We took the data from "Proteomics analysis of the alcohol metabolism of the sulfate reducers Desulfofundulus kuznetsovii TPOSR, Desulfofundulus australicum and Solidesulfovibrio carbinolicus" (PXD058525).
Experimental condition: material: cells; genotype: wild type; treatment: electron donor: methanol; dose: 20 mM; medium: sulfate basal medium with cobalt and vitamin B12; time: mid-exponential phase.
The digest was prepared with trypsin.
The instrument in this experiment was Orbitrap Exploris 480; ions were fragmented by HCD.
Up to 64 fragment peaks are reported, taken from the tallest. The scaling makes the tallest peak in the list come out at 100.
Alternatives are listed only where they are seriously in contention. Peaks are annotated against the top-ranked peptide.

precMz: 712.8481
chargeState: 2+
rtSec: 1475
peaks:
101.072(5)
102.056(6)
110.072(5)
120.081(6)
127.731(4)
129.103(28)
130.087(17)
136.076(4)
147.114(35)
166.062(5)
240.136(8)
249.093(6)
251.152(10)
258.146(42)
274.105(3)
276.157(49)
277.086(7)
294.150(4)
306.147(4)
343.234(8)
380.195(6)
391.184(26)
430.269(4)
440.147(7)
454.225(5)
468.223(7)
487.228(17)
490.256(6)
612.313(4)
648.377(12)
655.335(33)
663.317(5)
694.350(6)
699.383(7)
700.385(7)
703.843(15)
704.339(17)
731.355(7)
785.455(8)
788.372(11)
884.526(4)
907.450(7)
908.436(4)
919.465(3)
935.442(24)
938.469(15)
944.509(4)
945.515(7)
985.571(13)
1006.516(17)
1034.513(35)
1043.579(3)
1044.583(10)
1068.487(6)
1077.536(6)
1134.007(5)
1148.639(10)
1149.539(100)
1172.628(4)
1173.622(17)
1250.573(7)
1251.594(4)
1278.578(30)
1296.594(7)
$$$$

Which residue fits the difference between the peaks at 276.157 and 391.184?
Subtraction gives 115.027, which matches the residue mass of aspartate (D) (115.027).

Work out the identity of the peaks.
  147.114 y1
  276.157 y2
  391.184 y3
  490.256 y4
  694.350 y6
  938.469 y8
  655.335 y11²⁺
  487.228 b4
  731.355 b6
  788.372 b7
  935.442 b8
  468.223 b8²⁺
  1034.513 b9
  1149.539 b10
  1278.578 b11
  129.103 y1-H2O
  130.087 y1-NH3
  258.146 y2-H2O
  1077.536 y9-NH3
  907.450 a8
  1006.516 a9
  703.843 precursor-H2O²⁺
  704.339 precursor-NH3²⁺
  663.317 internal-PFGFVD
  101.072 immonium Q
  102.056 immonium E
  120.081 immonium F

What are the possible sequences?
DSQRPFGFVDEK
ID confidence: 0.99
Probably mixed in: M[+15.9949]EYTVNQLSPVK, charge 2, m/z 712.86; its peaks: b2 277.086, y3 343.234, y4 430.269, y7 785.455, y8 884.526, y9 985.571, y10 1148.639